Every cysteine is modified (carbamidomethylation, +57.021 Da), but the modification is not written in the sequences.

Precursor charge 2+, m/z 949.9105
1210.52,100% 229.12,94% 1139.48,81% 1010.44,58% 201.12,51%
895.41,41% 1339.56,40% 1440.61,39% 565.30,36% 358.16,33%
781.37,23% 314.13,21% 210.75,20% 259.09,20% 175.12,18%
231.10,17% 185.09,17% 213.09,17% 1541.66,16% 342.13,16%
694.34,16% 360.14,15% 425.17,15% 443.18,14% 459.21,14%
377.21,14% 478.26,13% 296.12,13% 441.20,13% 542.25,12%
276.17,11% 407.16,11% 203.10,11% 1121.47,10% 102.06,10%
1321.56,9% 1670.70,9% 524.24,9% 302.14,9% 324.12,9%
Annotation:
175.12	y1 +R
276.17	y2 +T
377.21	y3 +T
478.26	y4 +T
565.30	y5 +S
694.34	y6 +E
781.37	y7 +S
895.41	y8 +N
1010.44	y9 +D
1139.48	y10 +E
1210.52	y11 +A
1339.56	y12 +E
1440.61	y13 +T
1541.66	y14 +T
1670.70	y15 +E
229.12	b2 +VE
358.16	b3 +E
459.21	b4 +T
1121.47	y10-18
1321.56	y12-18
441.20	b4-18
542.25	b5-18
201.12	a2
185.09	TT-18 internal
203.10	TT internal
213.09	ET-18 internal
231.10	ET internal
259.09	EE internal
302.14	TEA internal
342.13	EET-18 internal
360.14	EET internal
102.06	Imm-E
Plausible peptides:
- VEETTEAEDNSESTTTR (prob. 0.99)
Calculated monoisotopic mass: 1897.8025 Da
Precursor error: +2.1 ppm
Share of listed intensity explained: 89%
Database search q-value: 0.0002
Taxon: Macrostomum lignano
Neutral mass: 1897.806 Da
Residues whose order the peaks leave open: V1-E2

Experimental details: Material from Macrostomum lignano was analysed. Footprint, tail tissue or PNA pull-down proteins reduced (DTT), alkylated (iodoacetamide), digested with trypsin, chymotrypsin, V8, LysC or LysN, ZipTip C18 cleanup; nano-HPLC C18 column coupled to Q Exactive. Digested with trypsin. Run on Q Exactive, fragmented with HCD.